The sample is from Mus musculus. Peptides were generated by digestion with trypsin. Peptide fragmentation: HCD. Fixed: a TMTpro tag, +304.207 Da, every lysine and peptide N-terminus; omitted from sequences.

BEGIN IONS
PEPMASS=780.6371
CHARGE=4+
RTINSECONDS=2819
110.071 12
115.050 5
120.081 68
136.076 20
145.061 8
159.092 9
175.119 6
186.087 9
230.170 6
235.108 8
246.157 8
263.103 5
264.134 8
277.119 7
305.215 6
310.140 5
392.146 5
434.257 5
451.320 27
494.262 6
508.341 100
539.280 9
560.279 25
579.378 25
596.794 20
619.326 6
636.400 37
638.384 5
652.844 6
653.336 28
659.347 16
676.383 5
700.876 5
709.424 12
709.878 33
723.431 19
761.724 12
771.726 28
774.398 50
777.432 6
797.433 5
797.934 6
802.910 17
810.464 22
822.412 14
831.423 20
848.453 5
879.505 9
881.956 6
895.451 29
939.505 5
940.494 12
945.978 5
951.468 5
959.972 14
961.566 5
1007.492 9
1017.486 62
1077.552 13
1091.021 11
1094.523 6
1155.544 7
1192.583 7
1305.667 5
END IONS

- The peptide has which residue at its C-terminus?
  K (lysine).

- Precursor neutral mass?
  3118.519 Da. Working: subtract the proton mass 1.00728 from the m/z, then multiply by 4.

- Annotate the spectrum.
  451.320 → y1
508.341 → y2
579.378 → y3
636.400 → y4
723.431 → y5
810.464 → y6
939.505 → y7
434.257 → b1
676.383 → b3
777.432 → b4
940.494 → b5
1077.552 → b6
539.280 → b6++
1192.583 → b7
596.794 → b7++
1305.667 → b8
653.336 → b8++
709.878 → b9++
774.398 → b10++
802.910 → b11++
831.423 → b12++
895.451 → b13++
959.972 → b14++
1017.486 → b15++
1091.021 → b16++
1155.544 → b17++
700.876 → b9-H2O++
822.412 → b12-H2O++
115.050 → GG internal
145.061 → SG internal
186.087 → GQ internal
235.108 → DF-CO internal
263.103 → DF internal
277.119 → FE internal
392.146 → EDF internal
110.071 → imm H
120.081 → imm F
136.076 → imm Y
305.215 → tag ion

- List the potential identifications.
  EIETYHN(+0.98)LLEGGQEDFESSGAGK [very strong, 99%]

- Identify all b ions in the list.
  b1, b3, b4, b5, b6, b7, b8, b9, b10, b11, b12, b13, b14, b15, b16 and b17.

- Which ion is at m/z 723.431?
  For m/z 723.431, the assignment is y5: the last 5 residues (SGAGK), charge 1+.

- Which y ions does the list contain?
  y1, y2, y3, y4, y5, y6 and y7.

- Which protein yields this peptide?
  Keratin, type I cytoskeletal 9 (KRT9, P35527, Homo sapiens), residues 450 to 472.